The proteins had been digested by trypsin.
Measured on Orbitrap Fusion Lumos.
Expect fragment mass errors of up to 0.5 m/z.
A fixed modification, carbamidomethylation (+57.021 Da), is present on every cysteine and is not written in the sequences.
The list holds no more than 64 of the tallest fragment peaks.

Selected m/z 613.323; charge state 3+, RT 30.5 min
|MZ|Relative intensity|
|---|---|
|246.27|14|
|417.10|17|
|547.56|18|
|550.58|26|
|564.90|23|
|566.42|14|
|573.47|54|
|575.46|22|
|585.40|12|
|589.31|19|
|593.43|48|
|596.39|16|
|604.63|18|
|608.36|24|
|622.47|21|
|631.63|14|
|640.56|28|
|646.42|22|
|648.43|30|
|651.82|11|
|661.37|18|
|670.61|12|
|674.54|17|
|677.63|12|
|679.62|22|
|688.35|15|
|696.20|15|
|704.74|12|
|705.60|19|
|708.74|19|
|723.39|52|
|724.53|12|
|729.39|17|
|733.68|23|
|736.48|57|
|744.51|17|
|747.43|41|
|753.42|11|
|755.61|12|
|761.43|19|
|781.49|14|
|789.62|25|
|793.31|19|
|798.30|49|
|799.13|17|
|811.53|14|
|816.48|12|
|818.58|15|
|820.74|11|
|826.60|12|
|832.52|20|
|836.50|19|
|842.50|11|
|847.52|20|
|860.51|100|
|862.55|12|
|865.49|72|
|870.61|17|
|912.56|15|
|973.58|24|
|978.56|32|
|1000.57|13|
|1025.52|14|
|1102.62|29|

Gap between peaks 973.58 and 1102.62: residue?
Observed 129.04, residue mass 129.04, matched to glutamate (E).

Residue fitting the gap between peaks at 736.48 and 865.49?
A difference of 129.01 is observed; it matches glutamate (E), residue mass 129.04.

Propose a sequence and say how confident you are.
{"VSSRSETLIEYPELSK": "firm, 99%"}

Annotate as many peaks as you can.
y5 573.47, y6 736.48, y7 865.49, y8 978.56, y11^2+ 661.37, y14^2+ 826.60, b6 646.42, b7 747.43, b8 860.51, b9 973.58, b10 1102.62, y7-18 847.52, b7-18 729.39, b8-18 842.50